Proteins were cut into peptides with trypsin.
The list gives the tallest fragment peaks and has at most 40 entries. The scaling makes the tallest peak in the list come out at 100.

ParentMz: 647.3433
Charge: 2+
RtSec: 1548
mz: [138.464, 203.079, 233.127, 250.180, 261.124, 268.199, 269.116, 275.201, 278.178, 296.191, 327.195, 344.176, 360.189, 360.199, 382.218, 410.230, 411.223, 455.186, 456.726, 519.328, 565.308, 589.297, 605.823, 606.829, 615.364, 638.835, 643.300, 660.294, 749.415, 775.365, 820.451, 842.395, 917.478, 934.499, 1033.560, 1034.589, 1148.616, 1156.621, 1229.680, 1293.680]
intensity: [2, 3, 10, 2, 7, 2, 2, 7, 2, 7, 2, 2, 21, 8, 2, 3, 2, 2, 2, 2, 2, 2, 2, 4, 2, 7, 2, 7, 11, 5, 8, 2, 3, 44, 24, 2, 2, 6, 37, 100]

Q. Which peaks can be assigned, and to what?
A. 519.328 (y4), 749.415 (y6), 820.451 (y7), 934.499 (y8), 1033.560 (y9), 261.124 (b2), 360.189 (b3), 775.365 (b7), 917.478 (y8-NH3), 565.308 (y10-NH3 2+), 296.191 (b3-CH4SO), 842.395 (b8-CH4SO), 233.127 (a2), 638.835 (parent-NH3 2+), 1293.680 (parent)

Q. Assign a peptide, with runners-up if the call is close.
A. M(ox)LVNATEMLKK
Confidence: almost certain
Alternative assignments: none close

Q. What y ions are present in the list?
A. y4, y6, y7, y8 and y9.

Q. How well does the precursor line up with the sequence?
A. Since the calculated m/z is 647.3489, the error works out to -8.6 ppm.